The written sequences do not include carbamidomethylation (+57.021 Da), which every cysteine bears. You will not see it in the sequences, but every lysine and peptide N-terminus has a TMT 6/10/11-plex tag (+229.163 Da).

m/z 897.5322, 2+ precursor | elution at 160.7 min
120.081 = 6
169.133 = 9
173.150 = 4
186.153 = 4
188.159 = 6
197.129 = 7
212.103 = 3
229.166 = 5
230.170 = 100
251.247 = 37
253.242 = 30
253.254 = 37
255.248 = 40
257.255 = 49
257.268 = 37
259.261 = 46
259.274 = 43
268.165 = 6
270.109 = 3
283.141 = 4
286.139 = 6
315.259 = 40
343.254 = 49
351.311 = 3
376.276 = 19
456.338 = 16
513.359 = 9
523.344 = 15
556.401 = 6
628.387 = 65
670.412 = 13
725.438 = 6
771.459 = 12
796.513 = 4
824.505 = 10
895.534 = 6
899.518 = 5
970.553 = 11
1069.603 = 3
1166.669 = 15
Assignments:
y_1 +K: 376.276
y_2 +F: 523.344
y_3 +F: 670.412
y_4 +T: 771.459
y_5 +Q: 899.518
y_6 +A: 970.553
y_8 +PV: 1166.669
b_1 +I: 343.254
b_2 +I: 456.338
b_3 +G: 513.359
b_4 +D: 628.387
b_5 +P: 725.438
b_6 +V: 824.505
a_1: 315.259
a_6: 796.513
int(PVA): 268.165
int(GDP): 270.109
int(IGD): 286.139
immonium F: 120.081
intact tag: 230.170
Putative IDs:
1. IIGDPVAQTFFK (prob. 99%)
Formula: C80[13C]8H138N16[15N]2O21 | Calculated monoisotopic mass: 1793.0493 Da | Error: +0.3 ppm | Share of listed intensity explained: 52% | From protein: Protocadherin Fat 4 (MGAL_10B040811, A0A8B6CNR6) | Protein positions: 1997-2008 | Measured neutral mass: 1793.050 Da

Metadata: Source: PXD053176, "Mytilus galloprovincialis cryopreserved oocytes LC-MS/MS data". The sample was obtained from Mytilus galloprovincialis. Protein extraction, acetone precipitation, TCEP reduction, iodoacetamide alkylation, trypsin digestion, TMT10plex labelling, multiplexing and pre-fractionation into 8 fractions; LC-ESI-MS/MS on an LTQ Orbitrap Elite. The sample: material: oocytes; multiplexed conditions: seawater control, DMSO 1.5 M, ethylene glycol 1.5 M, each cryoprotectant with flash freezing or monitored slow freezing; fraction: 7. Digestion of the proteins employed trypsin. The instrument was LTQ Orbitrap Elite.